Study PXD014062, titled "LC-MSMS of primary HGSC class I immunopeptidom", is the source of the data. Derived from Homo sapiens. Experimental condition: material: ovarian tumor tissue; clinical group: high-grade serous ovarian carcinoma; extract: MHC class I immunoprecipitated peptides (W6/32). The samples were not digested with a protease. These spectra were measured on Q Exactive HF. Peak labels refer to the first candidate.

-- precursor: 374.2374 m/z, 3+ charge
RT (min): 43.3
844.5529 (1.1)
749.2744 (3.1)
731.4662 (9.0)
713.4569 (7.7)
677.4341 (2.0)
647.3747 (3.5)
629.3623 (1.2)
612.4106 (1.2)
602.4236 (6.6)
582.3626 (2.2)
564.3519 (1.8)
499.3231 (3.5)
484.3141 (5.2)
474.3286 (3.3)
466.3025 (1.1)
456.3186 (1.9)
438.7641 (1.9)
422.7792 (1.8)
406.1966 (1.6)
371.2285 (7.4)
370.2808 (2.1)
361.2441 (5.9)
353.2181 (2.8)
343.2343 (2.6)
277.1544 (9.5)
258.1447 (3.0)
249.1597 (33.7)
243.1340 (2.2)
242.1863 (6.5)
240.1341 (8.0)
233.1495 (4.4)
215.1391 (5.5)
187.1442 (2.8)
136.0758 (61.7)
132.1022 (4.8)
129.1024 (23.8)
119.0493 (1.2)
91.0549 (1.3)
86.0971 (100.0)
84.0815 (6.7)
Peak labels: imm. K-NH3 at 84.08, imm. L/I at 86.10, y(1) at 132.10, imm. Y at 136.08, y(2)-H2O at 215.14, y(2) at 233.15, internal EK-H2O at 240.13, internal KL at 242.19, internal LE at 243.13, a(2) at 249.16, internal EK at 258.14, b(2) at 277.15, y(3)-H2O at 343.23, internal LEK-H2O at 353.22, y(3) at 361.24, internal KLK at 370.28, internal LEK at 371.23, internal YLE at 406.20, y(7)++ at 422.78, y(4)-H2O at 456.32, y(4) at 474.33, internal LEKL at 484.31, internal EKLK at 499.32, y(5) at 602.42, b(5)-H2O at 629.36, b(5) at 647.37, y(6)-H2O at 713.46, y(6) at 731.47, y(7) at 844.55
Candidates: {"IYLEKLKTI": "near certain"}
Modifications: none | Elemental formula: C54H93N11O14 | Theoretical neutral mass: 1119.6903 Da | Mass error: +0.0 ppm | Explained intensity: 88% | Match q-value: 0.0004 | Taxon: Homo sapiens | Neutral mass: 1119.690 Da